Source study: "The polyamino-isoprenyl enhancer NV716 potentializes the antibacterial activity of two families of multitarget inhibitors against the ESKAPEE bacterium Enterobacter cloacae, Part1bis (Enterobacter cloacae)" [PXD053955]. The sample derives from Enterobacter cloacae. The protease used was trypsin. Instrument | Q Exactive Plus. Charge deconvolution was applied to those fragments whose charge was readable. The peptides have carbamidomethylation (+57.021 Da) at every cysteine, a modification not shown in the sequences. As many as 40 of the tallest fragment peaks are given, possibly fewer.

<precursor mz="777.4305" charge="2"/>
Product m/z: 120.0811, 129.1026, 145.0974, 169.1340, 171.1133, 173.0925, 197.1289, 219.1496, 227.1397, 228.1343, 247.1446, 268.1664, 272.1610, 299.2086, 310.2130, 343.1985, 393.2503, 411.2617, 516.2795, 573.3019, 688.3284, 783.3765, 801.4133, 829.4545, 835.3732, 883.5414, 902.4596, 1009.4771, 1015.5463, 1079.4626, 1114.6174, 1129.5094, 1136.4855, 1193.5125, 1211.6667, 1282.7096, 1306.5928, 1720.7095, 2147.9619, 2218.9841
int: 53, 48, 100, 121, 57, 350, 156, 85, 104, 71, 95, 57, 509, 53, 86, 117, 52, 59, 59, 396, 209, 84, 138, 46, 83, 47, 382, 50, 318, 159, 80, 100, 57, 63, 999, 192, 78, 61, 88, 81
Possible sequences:
1. TAVAPVITIDGPSGAGK | 0.99
Mods: none
Chemical formula: C68H116N18O23
Monoisotopic mass: 1552.8461 Da
Mass error: +0.2 ppm
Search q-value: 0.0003
Order not fixed by the main ion series: T1-A2, P12-K17
Assignments:
1211.6667: y13
272.1610: b3
573.3019: y7
902.4596: y10
173.0925: b2
1015.5463: y11
688.3284: y8
1282.7096: y14
197.1289: internal-PV
801.4133: y9
169.1340: internal-PV-CO
343.1985: b4
145.0974: a2
310.2130: internal-PVI
1114.6174: y12
516.2795: y6
411.2617: internal-PVIT
171.1133: internal-AV
268.1664: internal-VAP
129.1026: y1-H2O